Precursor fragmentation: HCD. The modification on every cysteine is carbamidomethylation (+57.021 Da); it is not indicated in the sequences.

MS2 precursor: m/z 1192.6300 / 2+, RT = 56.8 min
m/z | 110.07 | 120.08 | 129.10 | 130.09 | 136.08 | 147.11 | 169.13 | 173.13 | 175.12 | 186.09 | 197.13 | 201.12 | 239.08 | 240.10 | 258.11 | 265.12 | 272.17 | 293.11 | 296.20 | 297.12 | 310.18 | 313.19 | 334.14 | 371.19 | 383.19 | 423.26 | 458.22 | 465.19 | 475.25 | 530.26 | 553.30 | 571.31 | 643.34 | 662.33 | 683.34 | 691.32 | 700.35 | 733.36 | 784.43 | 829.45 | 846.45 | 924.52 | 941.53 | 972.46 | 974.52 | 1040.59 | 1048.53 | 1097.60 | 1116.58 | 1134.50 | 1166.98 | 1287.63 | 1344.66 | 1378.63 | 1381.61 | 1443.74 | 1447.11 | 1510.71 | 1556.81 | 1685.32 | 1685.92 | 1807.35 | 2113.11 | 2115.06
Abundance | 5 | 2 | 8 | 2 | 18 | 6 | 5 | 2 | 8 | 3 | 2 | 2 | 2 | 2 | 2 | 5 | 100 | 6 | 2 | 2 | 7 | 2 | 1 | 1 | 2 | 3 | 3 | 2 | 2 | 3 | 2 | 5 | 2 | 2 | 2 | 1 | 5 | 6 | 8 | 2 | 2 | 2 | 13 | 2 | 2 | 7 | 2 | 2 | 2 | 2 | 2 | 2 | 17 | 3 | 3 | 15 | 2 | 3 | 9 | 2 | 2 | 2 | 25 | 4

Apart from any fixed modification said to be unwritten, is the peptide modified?
No reportable modification.

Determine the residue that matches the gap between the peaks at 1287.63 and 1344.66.
The match is glycine (G): gap 57.03, residue mass 57.02.

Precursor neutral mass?
Mass (neutral) 2383.245 Da, computed as (m/z − 1.00728) × 2.

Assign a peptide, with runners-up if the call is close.
NWGSAIAKIVGGNAAQLAQFDPR (confidence 0.99)

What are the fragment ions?
Imm-F at 120.08, y1+ at 175.12, NA internal at 186.09, y2+ at 272.17, AQL internal at 313.19, y5+ at 662.33, b7+ at 700.35, y6+ at 733.36, y7+ at 846.45, b9+ at 941.53, y8+ at 974.52, b10+ at 1040.59, b21-NH3++ at 1048.53, b11+ at 1097.60, y10+ at 1116.58, y12+ at 1287.63, y13+ at 1344.66, y14+ at 1443.74, y15+ at 1556.81, b21+ at 2113.11

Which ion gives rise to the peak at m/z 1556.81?
The m/z 1556.81 peak is y15+, meaning the last 15 residues (IVGGNAAQLAQFDPR), charge 1+.